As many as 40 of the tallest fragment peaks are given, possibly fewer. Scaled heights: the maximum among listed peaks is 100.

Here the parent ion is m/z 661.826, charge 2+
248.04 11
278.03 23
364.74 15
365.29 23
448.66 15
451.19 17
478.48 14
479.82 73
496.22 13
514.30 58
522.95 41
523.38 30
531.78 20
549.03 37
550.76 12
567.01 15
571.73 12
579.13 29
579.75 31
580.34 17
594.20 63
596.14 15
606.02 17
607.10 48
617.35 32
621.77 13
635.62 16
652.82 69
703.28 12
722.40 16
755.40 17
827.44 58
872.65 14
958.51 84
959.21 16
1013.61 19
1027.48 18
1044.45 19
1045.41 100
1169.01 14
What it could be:
1) [+304.2071]-FDFLMSC[+57.0215]V, probability 98%
Monoisotopic mass: 1321.6371 Da; Intensity explained: 33%; Bonds covered: 3 of 7; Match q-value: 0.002
Ions assigned: 278.03 y2 | 365.29 y3 | 496.22 y4 | 827.44 b4 | 958.51 b5 | 1045.41 b6 | 1027.48 b6-H2O | 652.82 precursor-H2O++

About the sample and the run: Species: Mus musculus. Sample details: material: retina; mixed conditions: nine mouse strains at 4, 12 and 18 months, both sexes, plus pooled carrier channel. Proteins were subjected to digestion with trypsin. Run on Orbitrap Eclipse, fragmented with CID. Expect fragment mass errors of up to 0.5 m/z.